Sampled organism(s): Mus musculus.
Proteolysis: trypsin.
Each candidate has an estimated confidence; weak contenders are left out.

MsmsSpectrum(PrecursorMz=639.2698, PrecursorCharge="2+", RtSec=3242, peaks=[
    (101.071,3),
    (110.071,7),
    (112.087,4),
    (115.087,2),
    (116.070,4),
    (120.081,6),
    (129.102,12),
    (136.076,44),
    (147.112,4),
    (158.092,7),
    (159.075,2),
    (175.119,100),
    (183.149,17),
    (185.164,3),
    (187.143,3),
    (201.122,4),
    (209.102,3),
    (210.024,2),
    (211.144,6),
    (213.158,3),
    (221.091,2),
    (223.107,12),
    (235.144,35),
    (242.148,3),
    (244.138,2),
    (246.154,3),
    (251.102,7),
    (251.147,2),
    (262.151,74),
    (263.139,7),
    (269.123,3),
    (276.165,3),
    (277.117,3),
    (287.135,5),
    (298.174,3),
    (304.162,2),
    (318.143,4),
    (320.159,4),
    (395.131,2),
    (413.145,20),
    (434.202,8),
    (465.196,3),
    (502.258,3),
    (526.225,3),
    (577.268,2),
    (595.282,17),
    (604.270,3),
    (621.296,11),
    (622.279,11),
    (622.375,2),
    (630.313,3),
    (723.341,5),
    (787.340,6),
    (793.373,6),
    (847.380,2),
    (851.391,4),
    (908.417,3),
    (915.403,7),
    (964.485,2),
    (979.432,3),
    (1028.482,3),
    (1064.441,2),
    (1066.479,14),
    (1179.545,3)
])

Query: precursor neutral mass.
Taking the proton mass 1.00728 off the m/z and then multiplying by 2 gives 1276.525 Da.

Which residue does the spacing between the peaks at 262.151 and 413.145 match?
The peaks are 150.994 apart, matching cysteine (C) with trioxidation with residue mass 150.994.

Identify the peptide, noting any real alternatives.
VYGTTDDLC[+47.9847]SR
Chance of being right: 90%

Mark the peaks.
{"y1": 175.119, "y2": 262.151, "immonium Y": 136.076, "a2": 235.144, "y3": 413.145, "y1-NH3": 158.092, "b2": 263.139, "b3": 320.159, "immonium R-NH3": 112.087, "y4": 526.225, "y3-H2O": 395.131, "b8-H2O": 847.380, "internal YG": 221.091, "y2-H2O": 244.138, "internal GT": 159.075}

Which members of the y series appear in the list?
y1, y2, y3 and y4.

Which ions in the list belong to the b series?
b2 and b3.